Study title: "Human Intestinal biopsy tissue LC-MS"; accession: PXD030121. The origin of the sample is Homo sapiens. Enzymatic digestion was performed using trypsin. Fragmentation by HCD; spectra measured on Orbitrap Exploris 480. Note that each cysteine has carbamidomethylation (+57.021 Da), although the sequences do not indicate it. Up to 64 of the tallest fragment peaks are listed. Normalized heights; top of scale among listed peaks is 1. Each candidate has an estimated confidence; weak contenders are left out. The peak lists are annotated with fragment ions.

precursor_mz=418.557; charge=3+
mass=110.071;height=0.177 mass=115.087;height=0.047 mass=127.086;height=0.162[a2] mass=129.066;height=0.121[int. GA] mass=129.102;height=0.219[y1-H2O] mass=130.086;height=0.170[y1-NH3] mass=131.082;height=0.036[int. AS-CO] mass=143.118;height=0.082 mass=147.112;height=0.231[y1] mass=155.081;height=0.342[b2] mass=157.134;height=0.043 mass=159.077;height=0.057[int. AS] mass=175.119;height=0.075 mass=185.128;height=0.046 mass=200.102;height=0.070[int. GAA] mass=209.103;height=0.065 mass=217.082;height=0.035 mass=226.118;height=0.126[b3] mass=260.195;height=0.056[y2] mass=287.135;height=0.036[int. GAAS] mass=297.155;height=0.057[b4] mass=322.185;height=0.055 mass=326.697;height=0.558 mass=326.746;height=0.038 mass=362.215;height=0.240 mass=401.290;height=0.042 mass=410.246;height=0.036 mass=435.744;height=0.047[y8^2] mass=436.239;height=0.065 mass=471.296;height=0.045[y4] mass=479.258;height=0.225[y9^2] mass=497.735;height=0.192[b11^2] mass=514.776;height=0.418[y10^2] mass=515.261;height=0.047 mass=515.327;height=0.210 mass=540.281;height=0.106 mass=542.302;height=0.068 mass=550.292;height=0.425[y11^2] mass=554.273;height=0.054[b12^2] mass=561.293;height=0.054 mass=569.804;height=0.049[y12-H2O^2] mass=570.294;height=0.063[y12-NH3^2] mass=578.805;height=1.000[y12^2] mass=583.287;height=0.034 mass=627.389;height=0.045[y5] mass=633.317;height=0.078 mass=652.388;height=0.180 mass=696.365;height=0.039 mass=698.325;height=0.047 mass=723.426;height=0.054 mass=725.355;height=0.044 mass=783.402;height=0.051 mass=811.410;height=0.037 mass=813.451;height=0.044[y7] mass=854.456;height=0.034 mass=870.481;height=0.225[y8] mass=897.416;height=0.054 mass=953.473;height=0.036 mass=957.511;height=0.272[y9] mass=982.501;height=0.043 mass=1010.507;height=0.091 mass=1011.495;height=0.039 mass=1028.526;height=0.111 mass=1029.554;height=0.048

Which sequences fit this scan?
PGAASGGERPNLK, 99%

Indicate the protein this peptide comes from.
Ras-related protein Rab-1B (RAB1B, Q9H0U4), residues 175 to 187; number of other genes with the same peptide: 1.

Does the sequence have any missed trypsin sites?
It has none.

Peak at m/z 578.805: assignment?
For m/z 578.805, the assignment is y12^2: the last 12 residues (GAASGGERPNLK), charge 2+.